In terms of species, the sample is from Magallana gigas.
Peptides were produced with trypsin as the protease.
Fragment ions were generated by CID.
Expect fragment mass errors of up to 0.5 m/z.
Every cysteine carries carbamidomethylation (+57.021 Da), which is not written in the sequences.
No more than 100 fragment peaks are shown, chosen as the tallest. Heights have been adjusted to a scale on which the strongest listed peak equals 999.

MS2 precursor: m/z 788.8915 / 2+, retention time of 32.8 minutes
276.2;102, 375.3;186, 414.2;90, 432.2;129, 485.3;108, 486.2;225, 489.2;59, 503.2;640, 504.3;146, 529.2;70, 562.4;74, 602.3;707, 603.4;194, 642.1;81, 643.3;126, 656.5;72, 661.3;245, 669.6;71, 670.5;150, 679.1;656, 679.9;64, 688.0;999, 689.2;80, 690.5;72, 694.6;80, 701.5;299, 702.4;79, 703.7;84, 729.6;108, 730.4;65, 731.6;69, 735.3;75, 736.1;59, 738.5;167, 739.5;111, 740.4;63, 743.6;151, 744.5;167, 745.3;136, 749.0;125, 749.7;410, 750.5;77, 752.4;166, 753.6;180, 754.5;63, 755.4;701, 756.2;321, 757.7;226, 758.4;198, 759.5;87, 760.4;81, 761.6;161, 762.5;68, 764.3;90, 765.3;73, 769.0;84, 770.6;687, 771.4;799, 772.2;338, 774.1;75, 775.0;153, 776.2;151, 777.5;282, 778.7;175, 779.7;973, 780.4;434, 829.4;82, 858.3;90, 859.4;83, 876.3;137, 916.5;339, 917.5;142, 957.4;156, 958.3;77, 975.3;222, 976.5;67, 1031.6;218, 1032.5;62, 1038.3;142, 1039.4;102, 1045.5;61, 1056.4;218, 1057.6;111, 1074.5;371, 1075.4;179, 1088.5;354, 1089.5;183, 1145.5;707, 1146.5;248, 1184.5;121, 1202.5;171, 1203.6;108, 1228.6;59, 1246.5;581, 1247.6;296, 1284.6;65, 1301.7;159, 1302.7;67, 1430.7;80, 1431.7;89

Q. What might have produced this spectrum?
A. TTQTGGDSQVVQVEK
Estimated probability: 99%

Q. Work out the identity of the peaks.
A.
688.0	y13++
779.7	precursor-H2O++
602.3	y5
1145.5	y11
503.2	y4
1246.5	y12
1074.5	b11
1088.5	y10
916.5	y8
701.5	y6
1247.6	y12 M+1
1146.5	y11 M+1
661.3	b7
486.2	y4-NH3
975.3	b10
1056.4	b11-H2O
1031.6	y9
603.4	y5 M+1
375.3	y3
1089.5	y10 M+1
1075.4	b11 M+1
1202.5	b12
738.5	y14++
1301.7	b13
957.4	b10-H2O
504.3	y4 M+1
917.5	y8 M+1
876.3	b9
432.2	b4
643.3	b7-H2O
1184.5	b12-H2O
1057.6	b11-H2O M+1
485.3	y4-H2O
1203.6	b12 M+1
276.2	y2
414.2	b4-H2O
858.3	b9-H2O
1431.7	b14 M+1
829.4	y7
1430.7	b14
702.4	y6 M+1
529.2	b6-NH3
1302.7	b13 M+1
976.5	b10 M+1
1284.6	b13-NH3
1032.5	y9 M+1
1228.6	y12-H2O
489.2	b5

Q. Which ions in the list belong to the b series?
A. b4, b5, b7, b9, b10, b11, b12, b13 and b14.